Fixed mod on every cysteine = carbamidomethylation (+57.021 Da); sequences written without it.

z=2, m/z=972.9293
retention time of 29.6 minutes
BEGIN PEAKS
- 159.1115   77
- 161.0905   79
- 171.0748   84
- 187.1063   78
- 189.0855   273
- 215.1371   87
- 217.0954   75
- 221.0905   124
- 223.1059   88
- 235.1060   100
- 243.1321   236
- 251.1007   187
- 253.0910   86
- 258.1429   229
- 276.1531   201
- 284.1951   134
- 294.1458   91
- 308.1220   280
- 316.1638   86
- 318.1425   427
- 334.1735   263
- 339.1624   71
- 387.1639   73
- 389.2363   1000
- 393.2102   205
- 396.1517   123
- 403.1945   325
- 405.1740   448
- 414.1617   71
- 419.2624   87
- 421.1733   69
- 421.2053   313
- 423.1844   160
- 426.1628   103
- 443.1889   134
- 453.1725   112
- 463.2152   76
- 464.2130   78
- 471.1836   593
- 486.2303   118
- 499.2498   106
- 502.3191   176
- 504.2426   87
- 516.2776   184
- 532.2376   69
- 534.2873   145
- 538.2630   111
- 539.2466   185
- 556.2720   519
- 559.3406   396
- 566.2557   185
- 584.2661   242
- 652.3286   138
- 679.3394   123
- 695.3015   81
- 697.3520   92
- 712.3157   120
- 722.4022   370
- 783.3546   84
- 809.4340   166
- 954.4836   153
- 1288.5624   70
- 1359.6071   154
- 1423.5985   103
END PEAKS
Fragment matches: none
Top hit: unknown

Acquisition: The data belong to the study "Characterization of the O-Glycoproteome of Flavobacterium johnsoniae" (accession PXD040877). Sample species: Flavobacterium johnsoniae UW101. Experimental condition: strain: UW101; material: soluble fraction; extract: SDS-PAGE gel bands, trypsin digest. The protease used was trypsin. The instrument was Orbitrap Fusion Lumos.